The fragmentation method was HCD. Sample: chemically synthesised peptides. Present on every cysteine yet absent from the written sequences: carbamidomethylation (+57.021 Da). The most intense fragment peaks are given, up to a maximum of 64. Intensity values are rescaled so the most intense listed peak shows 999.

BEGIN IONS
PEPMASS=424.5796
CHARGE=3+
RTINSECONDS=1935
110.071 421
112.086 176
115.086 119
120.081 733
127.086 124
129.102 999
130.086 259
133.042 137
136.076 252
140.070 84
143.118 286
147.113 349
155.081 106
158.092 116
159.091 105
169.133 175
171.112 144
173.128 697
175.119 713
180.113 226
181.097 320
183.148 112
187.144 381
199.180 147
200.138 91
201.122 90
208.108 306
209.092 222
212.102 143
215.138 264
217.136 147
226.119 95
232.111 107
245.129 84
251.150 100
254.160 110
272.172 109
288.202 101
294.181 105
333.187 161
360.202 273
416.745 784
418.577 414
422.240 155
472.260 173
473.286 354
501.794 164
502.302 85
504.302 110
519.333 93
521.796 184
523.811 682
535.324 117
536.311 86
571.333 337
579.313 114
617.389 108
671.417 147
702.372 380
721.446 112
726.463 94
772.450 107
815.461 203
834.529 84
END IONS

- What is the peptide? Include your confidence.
  1. QPTLLMVRASR (prob. 0.99)

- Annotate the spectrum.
  112.086	immonium R-NH3
158.092	y1-NH3
175.119	y1
208.108	b2-H2O
209.092	b2-NH3
226.119	b2
333.187	y3
360.202	y6++
416.745	y7++
418.577	prec-H2O+++
422.240	b4-H2O
472.260	y4-NH3
473.286	y8++
523.811	y9++
535.324	b5-H2O
536.311	b5-NH3
571.333	y5-NH3
702.372	y6-NH3
815.461	y7-NH3

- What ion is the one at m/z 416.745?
  What appears at m/z 416.745 is y7++, namely the last 7 residues (LMVRASR), charge 2+.

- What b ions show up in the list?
  b2.

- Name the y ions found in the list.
  y1, y3, y6, y7, y8 and y9.

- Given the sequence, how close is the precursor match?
  The calculated m/z comes out at 424.5799, for an error of -0.8 ppm.